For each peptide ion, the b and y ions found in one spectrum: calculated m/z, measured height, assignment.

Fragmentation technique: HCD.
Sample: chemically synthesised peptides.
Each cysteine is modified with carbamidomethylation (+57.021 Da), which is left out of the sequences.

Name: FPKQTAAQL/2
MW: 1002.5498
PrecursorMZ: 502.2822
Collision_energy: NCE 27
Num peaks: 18
132.102 34 y1
245.128 8 b2
260.160 25 y2
301.668 2 b5++
331.198 5 y3
337.187 15 b6++
372.706 21 b7++
402.235 2 y4
428.748 27 y8++
436.735 47 b8++
501.282 9 b4
503.282 2 y5
602.330 13 b5
673.367 51 b6
744.404 100 b7
759.436 14 y7
856.489 17 y8
872.462 43 b8

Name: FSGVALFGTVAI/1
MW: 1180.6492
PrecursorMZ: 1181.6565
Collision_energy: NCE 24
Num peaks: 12
391.198 2 b4
460.277 3 y5
462.235 9 b5
575.319 47 b6
607.345 39 y6
720.429 23 y7
722.387 63 b7
779.409 23 b8
791.466 11 y8
880.456 51 b9
947.556 5 y10
979.525 100 b10

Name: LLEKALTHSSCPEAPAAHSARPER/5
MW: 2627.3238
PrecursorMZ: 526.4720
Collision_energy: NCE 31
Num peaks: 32
175.119 3 y1
227.175 5 b2
284.819 1 y7+++
308.498 1 y8+++
356.218 1 b3
358.196 1 y6++
364.528 44 y10+++
388.207 3 y11+++
401.214 5 y3
414.217 2 b11+++
426.725 5 y7++
431.222 3 y12+++
462.244 12 y8++
463.573 3 y13+++
489.582 1 b13+++
497.290 1 b9++
497.762 20 y9++
513.261 1 b14+++
516.916 1 y14+++
540.806 2 b10++
546.289 100 y10++
555.350 1 b5
569.291 1 b16+++
581.807 21 y11++
620.821 36 b11++
646.329 3 y12++
669.348 1 b12++
694.855 5 y13++
715.680 1 y20+++
733.869 12 b13++
769.388 4 b14++
1240.635 1 b11

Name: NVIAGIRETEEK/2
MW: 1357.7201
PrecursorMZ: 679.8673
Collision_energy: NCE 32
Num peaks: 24
147.113 21 y1
214.119 100 b2
276.155 24 y2
327.203 29 b3
398.240 5 b4
405.198 2 y3
455.261 2 b5
481.251 3 y8++
506.246 5 y4
516.770 8 y9++
568.345 1 b6
573.312 45 y10++
622.846 10 y11++
635.288 2 y5
724.446 2 b7
791.389 7 y6
853.489 3 b8
954.537 3 b9
961.495 37 y8
1032.532 76 y9
1083.579 21 b10
1145.616 71 y10
1212.622 14 b11
1244.684 1 y11

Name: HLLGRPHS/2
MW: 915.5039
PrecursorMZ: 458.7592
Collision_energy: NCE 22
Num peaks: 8
251.150 68 b2
340.162 3 y3
364.234 8 b3
390.230 4 y7++
406.238 24 b7++
553.284 17 y5
666.368 100 y6
779.452 27 y7

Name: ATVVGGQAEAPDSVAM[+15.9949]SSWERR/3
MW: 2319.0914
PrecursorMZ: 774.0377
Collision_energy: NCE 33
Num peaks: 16
173.092 20 b2
175.119 16 y1
272.160 14 b3
331.220 12 y2
371.229 7 b4
612.793 25 y10++
718.833 18 y12++
754.352 29 y13++
818.873 23 y14++
854.391 30 y15++
918.421 9 y16++
946.931 36 y17++
967.441 12 y7
975.442 100 y18++
1024.976 33 y19++
1074.511 10 y20++

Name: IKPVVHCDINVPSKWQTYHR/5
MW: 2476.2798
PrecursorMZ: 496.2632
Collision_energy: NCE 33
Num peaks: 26
175.119 17 y1
242.186 16 b2
312.178 10 y2
369.189 1 y8+++
401.540 18 y9+++
417.736 1 b7++
445.717 4 y6++
475.241 19 y3
475.250 19 b8++
509.764 16 y7++
510.272 8 y12+++
531.792 9 b9++
553.281 23 y8++
576.289 21 y4
588.813 11 b10++
601.807 100 y9++
638.348 2 b11++
647.644 3 y15+++
651.341 4 y10++
704.347 20 y5
746.041 1 y18+++
822.418 6 y13++
890.427 31 y6
1018.522 4 y7
1105.554 5 y8
1202.607 5 y9

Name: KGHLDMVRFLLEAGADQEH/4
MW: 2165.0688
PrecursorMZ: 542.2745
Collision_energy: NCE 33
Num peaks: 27
156.077 100 y1
186.124 1 b2
228.116 1 b6+++
264.606 1 y4++
285.119 7 y2
300.125 3 y5++
323.183 3 b3
328.635 3 y6++
364.154 3 y7++
399.890 3 b10+++
413.178 3 y3
436.267 1 b4
469.255 2 b8++
480.599 2 b12+++
528.205 19 y4
542.790 20 b9++
551.294 1 b5
599.242 6 y5
599.332 29 b10++
655.874 25 b11++
656.263 20 y6
682.334 3 b6
720.395 37 b12++
727.301 7 y7
755.914 5 b13++
784.424 8 b14++
877.456 2 b16++

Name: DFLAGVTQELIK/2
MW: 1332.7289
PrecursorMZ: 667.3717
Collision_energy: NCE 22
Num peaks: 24
147.113 13 y1
260.197 8 y2
263.103 59 b2
373.281 3 y3
376.187 70 b3
444.263 1 y8++
447.224 37 b4
479.782 4 y9++
502.324 5 y4
504.245 13 b5
536.324 33 y10++
603.314 21 b6
609.858 1 y11++
630.382 10 y5
704.361 4 b7
731.430 53 y6
830.498 14 y7
832.420 1 b8
887.520 100 y8
958.557 79 y9
961.463 2 b9
1071.641 14 y10
1074.547 5 b10
1187.631 6 b11

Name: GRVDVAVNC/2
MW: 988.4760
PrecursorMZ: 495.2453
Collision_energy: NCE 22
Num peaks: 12
179.048 38 y1
293.091 69 y2
299.669 2 b6++
349.203 8 b7++
392.160 7 y3
406.225 3 b8++
428.225 3 b4
463.197 4 y4
527.294 10 b5
598.331 39 b6
697.399 100 b7
811.442 44 b8

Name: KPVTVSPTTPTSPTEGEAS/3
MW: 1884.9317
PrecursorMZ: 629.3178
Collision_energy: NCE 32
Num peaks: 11
106.050 4 y1
177.087 18 y2
325.223 16 b3
426.271 17 b4
525.340 43 b5
612.372 100 b6
690.294 41 y7
777.326 27 y8
810.472 50 b8
911.520 95 b9
975.427 51 y10

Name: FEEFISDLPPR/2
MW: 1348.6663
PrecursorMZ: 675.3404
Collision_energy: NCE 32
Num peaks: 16
175.119 13 y1
272.172 8 y2
277.118 97 b2
369.224 74 y3
406.161 56 b3
482.309 95 y4
553.229 16 b4
597.336 18 y5
666.313 3 b5
684.367 100 y6
753.345 1 b6
797.452 56 y7
868.372 2 b7
944.520 49 y8
1073.563 59 y9
1202.605 8 y10

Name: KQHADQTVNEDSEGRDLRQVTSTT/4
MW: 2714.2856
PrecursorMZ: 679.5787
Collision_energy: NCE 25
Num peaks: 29
120.066 12 y1
221.113 6 y2
290.646 7 b5++
354.675 7 b6++
394.220 3 b3
405.199 25 b7++
454.733 26 b8++
511.754 7 b9++
576.276 5 b10++
580.284 5 b5
617.331 4 y11++
633.789 3 b11++
636.308 2 y17+++
636.320 2 y6
708.342 4 b6
725.368 10 y13++
782.882 14 y14++
803.390 5 b21+++
809.390 9 b7
820.385 2 y22+++
832.401 8 b22+++
847.403 19 y15++
848.388 4 b15++
866.083 14 b23+++
904.424 100 y16++
908.458 8 b8
953.959 14 y17++
1004.483 7 y18++
1068.512 3 y19++

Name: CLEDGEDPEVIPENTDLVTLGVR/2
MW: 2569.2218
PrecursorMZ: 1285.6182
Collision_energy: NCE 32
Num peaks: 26
175.119 5 y1
274.122 13 b2
274.187 1 y2
331.209 7 y3
403.165 13 b3
444.293 3 y4
518.192 8 b4
545.341 9 y5
575.213 3 b5
644.409 4 y6
704.256 7 b6
757.493 11 y7
819.283 18 b7
872.520 2 y8
973.568 2 y9
1045.378 6 b9
1087.611 5 y10
1144.446 9 b10
1216.653 2 y11
1257.530 4 b11
1313.706 100 y12
1426.790 21 y13
1525.858 4 y14
1654.901 1 y15
1751.954 11 y16
1866.981 2 y17